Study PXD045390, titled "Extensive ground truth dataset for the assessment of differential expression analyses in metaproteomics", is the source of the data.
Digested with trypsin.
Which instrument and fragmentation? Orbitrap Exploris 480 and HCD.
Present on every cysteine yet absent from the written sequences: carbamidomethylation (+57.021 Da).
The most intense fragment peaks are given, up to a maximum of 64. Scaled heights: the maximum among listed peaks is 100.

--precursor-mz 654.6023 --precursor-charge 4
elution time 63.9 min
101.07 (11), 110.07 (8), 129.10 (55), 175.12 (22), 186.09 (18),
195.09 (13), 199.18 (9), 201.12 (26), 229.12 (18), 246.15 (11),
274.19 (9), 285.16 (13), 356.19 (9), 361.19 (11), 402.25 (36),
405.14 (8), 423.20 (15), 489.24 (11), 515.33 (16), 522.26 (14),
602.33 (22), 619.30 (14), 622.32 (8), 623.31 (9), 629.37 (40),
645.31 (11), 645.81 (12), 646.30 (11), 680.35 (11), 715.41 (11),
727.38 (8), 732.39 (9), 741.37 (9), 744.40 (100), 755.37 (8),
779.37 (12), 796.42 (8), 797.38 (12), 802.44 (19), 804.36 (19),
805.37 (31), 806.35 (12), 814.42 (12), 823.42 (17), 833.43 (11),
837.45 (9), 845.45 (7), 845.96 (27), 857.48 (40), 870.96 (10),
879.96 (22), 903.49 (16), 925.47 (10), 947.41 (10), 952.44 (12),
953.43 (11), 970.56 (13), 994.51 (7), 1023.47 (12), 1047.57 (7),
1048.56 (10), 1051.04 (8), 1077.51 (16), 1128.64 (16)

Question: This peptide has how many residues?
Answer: Its length is 24 residues.

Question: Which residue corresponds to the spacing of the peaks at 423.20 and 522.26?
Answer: The gap amounts to 99.06; the matching residue is valine (V) at residue mass 99.07.

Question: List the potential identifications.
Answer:
* VEGHVSSTKPLSHQGTLIDNIQVR, near certain

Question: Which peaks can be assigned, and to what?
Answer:
ion	m/z
Imm-Q	101.07
Imm-H	110.07
y1	175.12
internal QG	186.09
internal GH	195.09
a2	201.12
b2	229.12
y2	274.19
internal NIQ	356.19
y3	402.25
b4	423.20
y4	515.33
b5	522.26
y5	629.37
b13^2	680.35
y6-NH3	727.38
y13-NH3^2	732.39
y6	744.40
b8-H2O	779.37
y22^3	796.42
b8	797.38
b16^2	823.42
y15-NH3^2	837.45
y15^2	845.96
y7	857.48
b17-H2O^2	870.96
b17^2	879.96
b9	925.47
y8	970.56
y19^2	1047.57
b20^2	1051.04
y10	1128.64
Probably mixed in: AGEM(ox)TSILQDAR (2+, m/z 654.31): y2 246.15, b4 405.14, y4 489.24, y5 602.33, y6 715.41, y7 802.44, y8 903.49